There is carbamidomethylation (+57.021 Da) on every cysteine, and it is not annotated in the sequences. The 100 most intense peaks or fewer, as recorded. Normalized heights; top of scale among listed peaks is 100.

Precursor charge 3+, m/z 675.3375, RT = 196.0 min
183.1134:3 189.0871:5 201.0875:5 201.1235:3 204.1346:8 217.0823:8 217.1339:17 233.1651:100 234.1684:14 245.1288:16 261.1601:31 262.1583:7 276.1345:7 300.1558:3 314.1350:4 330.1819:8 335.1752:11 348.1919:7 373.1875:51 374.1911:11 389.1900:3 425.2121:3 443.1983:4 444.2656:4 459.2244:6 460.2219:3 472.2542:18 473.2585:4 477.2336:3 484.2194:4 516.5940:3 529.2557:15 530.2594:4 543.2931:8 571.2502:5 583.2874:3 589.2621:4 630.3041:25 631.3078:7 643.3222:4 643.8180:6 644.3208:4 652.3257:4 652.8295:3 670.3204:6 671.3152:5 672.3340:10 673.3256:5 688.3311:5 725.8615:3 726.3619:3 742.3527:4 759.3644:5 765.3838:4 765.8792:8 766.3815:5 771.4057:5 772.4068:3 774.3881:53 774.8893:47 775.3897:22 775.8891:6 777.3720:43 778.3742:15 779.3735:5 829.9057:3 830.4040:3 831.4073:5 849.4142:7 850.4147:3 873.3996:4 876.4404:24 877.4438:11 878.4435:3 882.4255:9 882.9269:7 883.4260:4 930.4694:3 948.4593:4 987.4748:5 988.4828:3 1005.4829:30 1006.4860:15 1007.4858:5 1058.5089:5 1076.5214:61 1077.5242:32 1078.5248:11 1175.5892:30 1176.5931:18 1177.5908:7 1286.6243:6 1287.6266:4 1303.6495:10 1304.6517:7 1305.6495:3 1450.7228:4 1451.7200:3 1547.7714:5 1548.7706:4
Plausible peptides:
1. FLSQ(deam)PFQVAEVFTGHMGK, very high
Modified residues: deamidation on Q4
Monoisotopic mass: 2022.9873 Da
Bond coverage: 14 of 17
From protein: ATP synthase F(1) complex catalytic subunit beta, mitochondrial (Atp5f1b, P56480)
Residues: 463-480
Organism: Mus musculus
Neutral mass: 2022.991 Da
Residues whose order the peaks leave open: F1-L2, G14-H15, G17-K18
Interpreted peaks: 233.1651 (a2) | 1076.5214 (y10) | 774.3881 (y14²⁺) | 373.1875 (internal-PFQ) | 774.8893 (y14²⁺+i) | 777.3720 (y7) | 1077.5242 (y10+i) | 261.1601 (b2) | 1005.4829 (y9) | 1175.5892 (y11) | 630.3041 (y6) | 876.4404 (y8) | 775.3897 (y14²⁺+2i) | 1176.5931 (y11+i) | 472.2542 (internal-PFQV) | 217.1339 (internal-PF-CO) | 245.1288 (internal-PF) | 778.3742 (y7+i) | 529.2557 (y5) | 1006.4860 (y9+i) | 234.1684 (a2+i) | 877.4438 (y8+i) | 1078.5248 (y10+2i) | 335.1752 (y3) | 374.1911 (internal-PFQ+i) | 672.3340 (internal-PFQVAE) | 1303.6495 (y12) | 882.4255 (y16²⁺) | 330.1819 (b3-H2O) | 765.8792 (y14-NH3²⁺) | 217.0823 (internal-SQ(deam)) | 204.1346 (y2) | 543.2931 (internal-PFQVA) | 348.1919 (b3) | 1177.5908 (y11+2i) | 276.1345 (internal-FQ) | 882.9269 (y16²⁺+i) | 849.4142 (b7) | 1304.6517 (y12+i) | 631.3078 (y6+i) | 775.8891 (y14²⁺+3i) | 643.8180 (y12-NH3²⁺) | 1286.6243 (y12-NH3) | 459.2244 (b4-H2O) | 1007.4858 (y9+2i) | 987.4748 (y9-H2O) | 1547.7714 (y14) | 189.0871 (internal-SQ(deam)-CO) | 759.3644 (y7-H2O) | 766.3815 (y14-NH3²⁺+i) | 201.0875 (internal-AE) | 779.3735 (y7+2i) | 831.4073 (b7-H2O) | 1058.5089 (y10-H2O) | 643.3222 (y12-H2O²⁺) | 765.3838 (y14-H2O²⁺) | 1287.6266 (y12-NH3+i) | 652.3257 (y12²⁺) | 1548.7706 (y14+i) | 883.4260 (y16²⁺+2i) | 314.1350 (internal-SQ(deam)P) | 473.2585 (internal-PFQV+i) | 1450.7228 (y13) | 644.3208 (y12-NH3²⁺+i) | 530.2594 (y5+i) | 725.8615 (y13²⁺) | 477.2336 (b4) | 201.1235 (internal-LS) | 878.4435 (y8+2i) | 830.4040 (y15-H2O²⁺+i) | 389.1900 (y7²⁺) | 183.1134 (internal-LS-H2O) | 1451.7200 (y13+i) | 930.4694 (b8-H2O) | 829.9057 (y15-H2O²⁺) | 300.1558 (internal-VAE) | 850.4147 (b7+i) | 726.3619 (y13²⁺+i) | 652.8295 (y12²⁺+i) | 988.4828 (y9-H2O+i) | 1305.6495 (y12+2i)

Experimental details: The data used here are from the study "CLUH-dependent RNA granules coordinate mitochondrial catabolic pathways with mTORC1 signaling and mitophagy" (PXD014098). Taxon: Mus musculus. Recorded for this sample: material: primary hepatocytes; genotype: liver-specific Cluh knockout. enzyme=trypsin. Recorded with HCD fragmentation (instrument: Q Exactive).